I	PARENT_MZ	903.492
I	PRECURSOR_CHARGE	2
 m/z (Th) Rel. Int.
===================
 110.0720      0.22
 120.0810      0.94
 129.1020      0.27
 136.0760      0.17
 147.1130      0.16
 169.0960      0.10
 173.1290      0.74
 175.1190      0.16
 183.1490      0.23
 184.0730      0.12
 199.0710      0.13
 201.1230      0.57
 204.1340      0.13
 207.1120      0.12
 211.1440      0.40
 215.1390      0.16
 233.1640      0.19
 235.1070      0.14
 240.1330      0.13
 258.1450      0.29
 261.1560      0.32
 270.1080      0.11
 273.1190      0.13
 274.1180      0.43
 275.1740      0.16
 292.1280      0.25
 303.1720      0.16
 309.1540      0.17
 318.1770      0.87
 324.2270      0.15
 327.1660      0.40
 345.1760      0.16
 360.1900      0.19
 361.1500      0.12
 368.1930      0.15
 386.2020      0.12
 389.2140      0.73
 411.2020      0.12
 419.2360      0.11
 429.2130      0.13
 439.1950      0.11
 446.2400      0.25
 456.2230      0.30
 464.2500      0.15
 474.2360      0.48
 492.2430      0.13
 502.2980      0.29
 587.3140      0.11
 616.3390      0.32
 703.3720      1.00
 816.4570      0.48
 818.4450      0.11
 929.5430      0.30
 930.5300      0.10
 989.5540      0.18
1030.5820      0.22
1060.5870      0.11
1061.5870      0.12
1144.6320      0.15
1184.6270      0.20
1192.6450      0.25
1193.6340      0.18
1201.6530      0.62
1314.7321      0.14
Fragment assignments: immonium F = 120.0810 | y1-H2O = 129.1020 | y1 = 147.1130 | a2 = 173.1290 | b2 = 201.1230 | y2 = 204.1340 | int SF-CO = 207.1120 | int TL = 215.1390 | int SF = 235.1070 | b3-H2O = 240.1330 | b3 = 258.1450 | y3 = 261.1560 | int GNT = 273.1190 | int GSF-H2O = 274.1180 | int GSF = 292.1280 | y4 = 318.1770 | b4-H2O = 327.1660 | b4 = 345.1760 | int IGNT = 386.2020 | y5 = 389.2140 | a5 = 464.2500 | b5-H2O = 474.2360 | b5 = 492.2430 | y6 = 502.2980 | b6-H2O = 587.3140 | y7 = 616.3390 | y8 = 703.3720 | y9 = 816.4570 | y10 = 929.5430 | y11 = 1030.5820 | y12 = 1144.6320 | y13-NH3 = 1184.6270 | y13 = 1201.6530 | y14 = 1314.7321
Peptide call: SLGSFIGNTLISNLAGGGK
Certainty: near certain
Modified residues: none | Cleavages seen: 17 of 18 | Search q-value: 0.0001 | Taxon: Neurospora crassa | Order not shown by the fragments: S1-L2

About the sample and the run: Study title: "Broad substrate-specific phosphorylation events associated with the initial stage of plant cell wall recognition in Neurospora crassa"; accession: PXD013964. Source organism: Neurospora crassa. Mycelia lysed, reduced, alkylated, trypsin digested, C18 desalted; 200 µg peptides enriched for phosphopeptides by Fe3+-NTA IMAC; label-free LC-MS/MS on Q Exactive (HF) for global and phospho-proteome. The peptides come from proteins digested with trypsin.